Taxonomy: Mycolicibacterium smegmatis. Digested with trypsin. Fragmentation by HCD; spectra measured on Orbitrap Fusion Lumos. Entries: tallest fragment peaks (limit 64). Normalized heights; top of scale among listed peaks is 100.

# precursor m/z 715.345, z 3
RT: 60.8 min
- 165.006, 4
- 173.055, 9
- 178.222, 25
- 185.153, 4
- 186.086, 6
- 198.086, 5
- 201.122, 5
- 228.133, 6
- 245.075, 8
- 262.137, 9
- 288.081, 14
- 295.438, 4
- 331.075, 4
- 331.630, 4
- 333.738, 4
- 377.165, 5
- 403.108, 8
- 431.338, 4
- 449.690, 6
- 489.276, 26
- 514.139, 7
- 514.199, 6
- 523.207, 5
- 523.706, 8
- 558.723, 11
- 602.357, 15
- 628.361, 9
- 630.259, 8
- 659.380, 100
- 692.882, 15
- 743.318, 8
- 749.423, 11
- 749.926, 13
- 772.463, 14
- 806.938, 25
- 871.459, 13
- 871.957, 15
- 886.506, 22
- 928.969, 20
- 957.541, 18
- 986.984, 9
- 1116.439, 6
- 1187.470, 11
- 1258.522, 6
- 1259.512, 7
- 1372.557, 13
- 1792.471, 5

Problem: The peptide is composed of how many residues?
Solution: Its length is 20 residues.

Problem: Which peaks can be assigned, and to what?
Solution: y4 = 489.276; y5 +I = 602.357; y6 +G = 659.380; y7 +L = 772.463; y8 +N = 886.506; y9 +A = 957.541; y12++ +RAA = 628.361; y13++ +E = 692.882; y14++ +L = 749.423; y15++ +D = 806.938; y16++ +E = 871.459; y17++ +D = 928.969; b2 +DG = 173.055; b3 +D = 288.081; b4 +D = 403.108; b9++ = 523.207; b10 +A = 1116.439; b10++ = 558.723; b11 +A = 1187.470; b12 +A = 1258.522; b13 +N = 1372.557; b14++ +L = 743.318; b5-H2O = 514.139; b9-H2O++ = 514.199; internal-AN = 186.086; internal-LS = 201.122; internal-NL = 228.133; internal-DE = 245.075; y14++ isotope = 749.926; y16++ isotope = 871.957

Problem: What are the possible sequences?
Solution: DGDDEDLERAAANLGINLSR [99%]

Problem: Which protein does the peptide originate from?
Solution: DNA-directed RNA polymerase subunit beta (rpoB, P60281), residues 1140 to 1159.

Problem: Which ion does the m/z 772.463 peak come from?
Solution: m/z: 772.463 | Ion: y7 | Description: the last 7 residues (LGINLSR), charge 1+

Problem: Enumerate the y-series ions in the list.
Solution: y4, y5, y6, y7, y8, y9, y12, y13, y14, y15, y16 and y17.